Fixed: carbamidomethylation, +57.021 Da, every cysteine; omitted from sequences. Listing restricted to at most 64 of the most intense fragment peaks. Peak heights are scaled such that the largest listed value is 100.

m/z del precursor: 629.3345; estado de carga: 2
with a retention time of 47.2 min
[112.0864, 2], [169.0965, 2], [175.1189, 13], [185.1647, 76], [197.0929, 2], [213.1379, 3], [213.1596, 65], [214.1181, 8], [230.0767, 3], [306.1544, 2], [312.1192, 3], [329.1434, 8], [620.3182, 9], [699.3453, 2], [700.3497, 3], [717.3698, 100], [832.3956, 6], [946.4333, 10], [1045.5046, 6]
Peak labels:
175.1189,y1
306.1544,y2
620.3182,y6
717.3698,y7
832.3956,y8
946.4333,y9
1045.5046,y10
213.1596,b2
700.3497,y7-17
185.1647,a2
214.1181,int VN
230.0767,int ND
329.1434,int VND
112.0864,imm R-17
ID: VLVNDPGTGVMR
Assignment confidence: 99%
Alternatives: -
Calculated monoisotopic mass: 1256.6547 Da
Intensity explained: 96%
Backbone bonds with an ion: 7 of 11
Source protein: Urocanate hydratase (hutU, A0A2T7W1M6)
Location: 528-539
Measured neutral mass: 1256.654 Da

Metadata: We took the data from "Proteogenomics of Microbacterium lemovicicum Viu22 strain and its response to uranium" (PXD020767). Sample origin: Microbacterium sp. LEw-1055. Sample conditions: strain: Viu22. Enzymatic digestion was performed using trypsin. What were the spectra measured on? Q Exactive HF.